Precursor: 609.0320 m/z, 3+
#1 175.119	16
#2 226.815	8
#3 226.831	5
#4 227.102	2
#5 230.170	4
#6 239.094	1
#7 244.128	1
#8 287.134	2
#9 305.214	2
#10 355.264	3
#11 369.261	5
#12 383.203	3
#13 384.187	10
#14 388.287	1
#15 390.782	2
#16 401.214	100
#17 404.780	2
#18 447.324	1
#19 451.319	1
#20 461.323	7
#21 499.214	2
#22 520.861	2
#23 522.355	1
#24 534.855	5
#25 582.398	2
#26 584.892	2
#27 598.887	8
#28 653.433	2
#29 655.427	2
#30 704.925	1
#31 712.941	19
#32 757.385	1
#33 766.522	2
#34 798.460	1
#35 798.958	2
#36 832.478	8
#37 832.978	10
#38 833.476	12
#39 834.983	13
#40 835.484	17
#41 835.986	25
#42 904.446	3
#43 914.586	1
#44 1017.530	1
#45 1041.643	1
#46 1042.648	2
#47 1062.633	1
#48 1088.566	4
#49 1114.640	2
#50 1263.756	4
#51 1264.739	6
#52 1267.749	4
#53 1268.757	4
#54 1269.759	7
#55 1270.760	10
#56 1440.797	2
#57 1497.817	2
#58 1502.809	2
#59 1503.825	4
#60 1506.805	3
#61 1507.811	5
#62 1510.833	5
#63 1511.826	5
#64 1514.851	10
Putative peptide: (tmtpro)-K(tmtpro)ALFQLDPER
Match confidence: 0.99
Lower-ranked matches: -
Modified residues: a TMTpro tag on the N-terminus and a TMTpro tag on K1
Molecular formula: C71[13C]14H139N17[15N]4O22
Mass error: -0.7 ppm
Matched intensity: 48%
Backbone bonds with an ion: 8 of 9
Ion assignments:
  175.119 y1
  227.102 int. PE
  287.134 y2-NH3
  305.214 intact tag
  369.261 b1++
  383.203 y3-H2O
  384.187 y3-NH3
  401.214 y3
  404.780 b2++
  461.323 b3++
  499.214 y4-NH3
  534.855 b4++
  598.887 b5++
  655.427 b6++
  712.941 b7++
  757.385 y6
  904.446 y7
  1017.530 y8
  1088.566 y9

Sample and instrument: Digestion protease: trypsin. The peptides were measured on Orbitrap Fusion Lumos.